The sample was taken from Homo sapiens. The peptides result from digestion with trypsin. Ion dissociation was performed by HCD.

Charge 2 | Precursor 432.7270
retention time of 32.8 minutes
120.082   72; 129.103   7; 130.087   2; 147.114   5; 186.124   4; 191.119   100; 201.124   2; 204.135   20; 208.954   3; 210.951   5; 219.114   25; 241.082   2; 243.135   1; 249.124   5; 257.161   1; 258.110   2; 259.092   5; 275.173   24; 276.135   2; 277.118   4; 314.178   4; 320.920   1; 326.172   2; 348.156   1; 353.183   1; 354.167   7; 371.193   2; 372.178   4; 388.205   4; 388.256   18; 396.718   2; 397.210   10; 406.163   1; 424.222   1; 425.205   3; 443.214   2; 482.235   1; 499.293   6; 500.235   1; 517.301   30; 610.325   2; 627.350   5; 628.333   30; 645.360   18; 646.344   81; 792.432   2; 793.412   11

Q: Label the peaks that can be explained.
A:
mz,ion
147.114,y1 +K
204.135,y2 +G
275.173,y3 +A
388.256,y4 +L
517.301,y5 +E
646.344,y6 +Q[Deamidated]
793.412,y7 +F
397.210,y7++
219.114,b2 +AF
348.156,b3 +Q[Deamidated]
129.103,y1-H2O
130.087,y1-NH3
186.124,y2-H2O
257.161,y3-H2O
499.293,y5-H2O
628.333,y6-H2O
388.205,y7-H2O++
191.119,a2
241.082,internal-Q[Deamidated]E-H2O
243.135,internal-EL
249.124,internal-FQ[Deamidated]-CO
259.092,internal-Q[Deamidated]E
277.118,internal-FQ[Deamidated]
354.167,internal-Q[Deamidated]EL-H2O
371.193,internal-ELAG
372.178,internal-Q[Deamidated]EL
406.163,internal-FQ[Deamidated]E
443.214,internal-Q[Deamidated]ELA
120.082,immonium F

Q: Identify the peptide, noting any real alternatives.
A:
1) AFQ[Deamidated]ELAGK - confident, 99%

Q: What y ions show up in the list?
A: y1, y2, y3, y4, y5, y6 and y7.

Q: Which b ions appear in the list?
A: b2 and b3.